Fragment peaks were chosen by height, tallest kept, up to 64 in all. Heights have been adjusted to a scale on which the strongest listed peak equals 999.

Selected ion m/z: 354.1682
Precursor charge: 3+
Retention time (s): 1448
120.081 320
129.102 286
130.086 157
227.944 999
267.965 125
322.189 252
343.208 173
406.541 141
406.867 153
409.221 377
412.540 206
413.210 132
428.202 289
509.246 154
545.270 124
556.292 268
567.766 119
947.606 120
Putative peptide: M[+15.9949]GGKDFSFR
Conf.: high
Chemical formula: C46H69N13O14S; Monoisotopic mass: 1059.4808 Da; Error: +1.9 ppm; Bonds covered: 3 of 8; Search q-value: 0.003; Neutral mass: 1059.483 Da; Residues the ladder does not order: M1-D5, F8-R9
Assigned peaks:
y2	322.189
y3	409.221
y4	556.292
Imm-F	120.081

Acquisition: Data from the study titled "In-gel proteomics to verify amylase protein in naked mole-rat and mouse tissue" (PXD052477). Species in the dataset: Mus musculus and Heterocephalus glaber. Recorded for this sample: extract: in-gel tryptic digest. The peptides result from digestion with trypsin. The peptide ions were fragmented by HCD; the mass spectrometer was Orbitrap Exploris 480.